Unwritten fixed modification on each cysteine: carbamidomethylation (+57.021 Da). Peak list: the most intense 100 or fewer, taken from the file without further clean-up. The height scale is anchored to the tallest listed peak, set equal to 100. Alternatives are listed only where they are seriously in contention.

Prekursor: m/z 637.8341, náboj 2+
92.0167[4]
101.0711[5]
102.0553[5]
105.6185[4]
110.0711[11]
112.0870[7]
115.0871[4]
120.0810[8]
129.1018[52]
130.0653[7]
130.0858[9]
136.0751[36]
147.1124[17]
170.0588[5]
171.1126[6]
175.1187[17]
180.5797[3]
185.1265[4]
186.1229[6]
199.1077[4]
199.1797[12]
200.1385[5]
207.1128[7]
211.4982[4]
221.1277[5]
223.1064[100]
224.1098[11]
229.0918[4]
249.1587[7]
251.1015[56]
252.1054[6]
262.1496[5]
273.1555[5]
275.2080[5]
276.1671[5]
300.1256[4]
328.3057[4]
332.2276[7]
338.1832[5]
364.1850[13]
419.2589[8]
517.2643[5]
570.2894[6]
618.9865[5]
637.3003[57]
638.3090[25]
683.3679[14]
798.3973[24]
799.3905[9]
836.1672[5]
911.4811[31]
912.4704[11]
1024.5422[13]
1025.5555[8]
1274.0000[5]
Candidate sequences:
  SYLLDTYSGKK: 99%
Modified residues: none
Elemental formula: C58H91N13O19
Precursor error: -1.4 ppm
Matched intensity: 56%
Organism: Nitrospira moscoviensis
Neutral mass: 1273.654 Da
Stretches of unproven order: S1-Y2, T6-Y7
Explained peaks: y1-H2O (129.1018), y1-NH3 (130.0858), immonium Y (136.0751), y1 (147.1124), internal GK (186.1229), a2 (223.1064), a2 iso1 (224.1098), b2 (251.1015), b2 iso1 (252.1054), internal SGK (273.1555), y2 (275.2080), y3 (332.2276), b3 (364.1850), y4 (419.2589), y6 (683.3679), y7 (798.3973), y8 (911.4811)

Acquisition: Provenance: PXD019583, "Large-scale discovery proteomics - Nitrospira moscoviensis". Organism: Nitrospira moscoviensis. Sample details: run type: fraction series; strain: M-1; genome: NZ_CP011801.1; material: cells; medium: NOB mineral salts medium with nitrite; setting: membrane bioreactor, steady state; extract: soluble protein fraction, high pH reversed-phase fractionated; fraction: high pH fraction 3. Digestion: trypsin. Measured on Q Exactive.